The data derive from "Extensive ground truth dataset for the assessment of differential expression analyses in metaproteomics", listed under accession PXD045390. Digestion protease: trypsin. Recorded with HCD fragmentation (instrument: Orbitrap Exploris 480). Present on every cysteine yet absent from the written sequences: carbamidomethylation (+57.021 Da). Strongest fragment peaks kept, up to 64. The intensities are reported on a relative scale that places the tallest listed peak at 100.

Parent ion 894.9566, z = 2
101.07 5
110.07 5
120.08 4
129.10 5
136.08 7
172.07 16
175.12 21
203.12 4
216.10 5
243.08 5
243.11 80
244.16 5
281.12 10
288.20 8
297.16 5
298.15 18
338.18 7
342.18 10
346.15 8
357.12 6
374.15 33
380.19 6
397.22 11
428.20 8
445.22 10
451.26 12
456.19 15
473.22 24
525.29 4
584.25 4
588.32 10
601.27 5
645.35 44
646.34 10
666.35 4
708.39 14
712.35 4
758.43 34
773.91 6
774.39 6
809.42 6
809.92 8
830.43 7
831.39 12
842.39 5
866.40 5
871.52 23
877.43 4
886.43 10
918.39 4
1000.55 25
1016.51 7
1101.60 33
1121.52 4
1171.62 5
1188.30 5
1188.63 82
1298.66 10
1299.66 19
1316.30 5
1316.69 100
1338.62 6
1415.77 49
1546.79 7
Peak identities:
ion	m/z
y1	175.12
y2	288.20
y3	451.26
y4	588.32
y5	645.35
y6	758.43
y7	871.52
y8	1000.55
y9	1101.60
y10	1188.63
y11	1316.69
y12	1415.77
y12^2	708.39
y13	1546.79
y13^2	773.91
y14^2	809.42
b2	172.07
b3	243.11
b4	374.15
b5	473.22
b6	601.27
b9	918.39
b13	1338.62
y10-NH3	1171.62
y11-H2O	1298.66
y11-NH3	1299.66
b4-NH3	357.12
b5-NH3	456.19
b6-NH3	584.25
a4	346.15
parent-NH3^2	886.43
internal QS	216.10
immonium Q	101.07
immonium H	110.07
immonium Y	136.08
y14^2 13C	809.92
Candidate peptides:
  GNAMVQSTEILGHYLR: firm, 99%
Calculated mass: 1787.8989 Da
Error: -0.1 ppm
Measured neutral mass: 1787.899 Da
Order taken from the database: G1-N2